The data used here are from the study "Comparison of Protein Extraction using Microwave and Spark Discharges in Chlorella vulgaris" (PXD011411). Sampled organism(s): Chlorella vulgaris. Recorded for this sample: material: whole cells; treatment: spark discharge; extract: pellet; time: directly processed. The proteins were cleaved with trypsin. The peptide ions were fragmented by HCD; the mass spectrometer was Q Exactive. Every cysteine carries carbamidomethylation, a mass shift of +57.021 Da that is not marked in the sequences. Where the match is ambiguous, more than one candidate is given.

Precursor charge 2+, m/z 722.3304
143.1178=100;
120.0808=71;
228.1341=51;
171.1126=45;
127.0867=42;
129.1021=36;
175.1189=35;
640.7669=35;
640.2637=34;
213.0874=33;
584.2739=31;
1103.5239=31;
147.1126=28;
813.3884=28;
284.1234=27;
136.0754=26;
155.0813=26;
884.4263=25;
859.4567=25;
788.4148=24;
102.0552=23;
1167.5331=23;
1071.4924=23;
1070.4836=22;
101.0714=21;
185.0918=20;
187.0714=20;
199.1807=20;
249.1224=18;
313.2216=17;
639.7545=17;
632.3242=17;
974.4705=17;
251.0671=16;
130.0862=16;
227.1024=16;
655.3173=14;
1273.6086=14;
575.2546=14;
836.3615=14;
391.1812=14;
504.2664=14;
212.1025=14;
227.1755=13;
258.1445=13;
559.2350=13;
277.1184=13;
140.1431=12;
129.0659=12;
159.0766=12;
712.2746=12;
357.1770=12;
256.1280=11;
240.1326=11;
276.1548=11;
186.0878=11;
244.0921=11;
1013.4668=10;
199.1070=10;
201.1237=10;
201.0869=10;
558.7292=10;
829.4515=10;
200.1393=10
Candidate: FEPGEAGTGFEFR (confidence 0.99)
Modifications: none; Error: -0.3 ppm; Share of listed intensity explained: 26%; Cleavages seen: 7 of 12; From protein: Elongation factor G, mitochondrial (D9Q98_005409, A0A9D4TM13); Organism: Chlorella vulgaris; Measured neutral mass: 1442.646 Da
Assigned peaks:
Imm-E 102.0552
Imm-F 120.0808
y1 175.1189
a2 249.1224
b2 277.1184
int(EPG) 284.1234
y11^2+ 584.2739
y5 655.3173
y7 813.3884
y8 884.4263
y9 1013.4668
y10 1070.4836
y10 isotope 1071.4924
y11 1167.5331
Probable second peptide in the scan: GIGLEDAGVQLDEK (2+), giving y1 147.1126, b2 171.1126, b3 228.1341, y2 276.1548, y3 391.1812, y4 504.2664, y5 632.3242, y7 788.4148, y9 974.4705, y10 1103.5239